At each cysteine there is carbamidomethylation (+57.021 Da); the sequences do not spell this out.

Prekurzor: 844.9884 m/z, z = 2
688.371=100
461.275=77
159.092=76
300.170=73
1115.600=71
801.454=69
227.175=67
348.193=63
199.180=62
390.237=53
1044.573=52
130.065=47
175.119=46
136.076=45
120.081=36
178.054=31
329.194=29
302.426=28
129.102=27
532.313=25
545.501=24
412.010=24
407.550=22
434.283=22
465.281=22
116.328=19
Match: ILYALADKLGAAVGASR
Match probability: 0.99
PTMs: none
Theoretical neutral mass: 1687.9621 Da
Mass error: +0.1 ppm
Backbone bonds with an ion: 9 of 16
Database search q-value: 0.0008
Ion assignments:
ion	m/z
y8	688.371
b4	461.275
y12	1115.600
y9	801.454
b2	227.175
internal LYA	348.193
a2	199.180
b3	390.237
y11	1044.573
y1	175.119
Y immonium	136.076
y10^2	465.281

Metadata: Digested with trypsin. Spectrometer: Orbitrap Fusion. Fragments with a clear isotope pattern were recalculated as singly charged ions.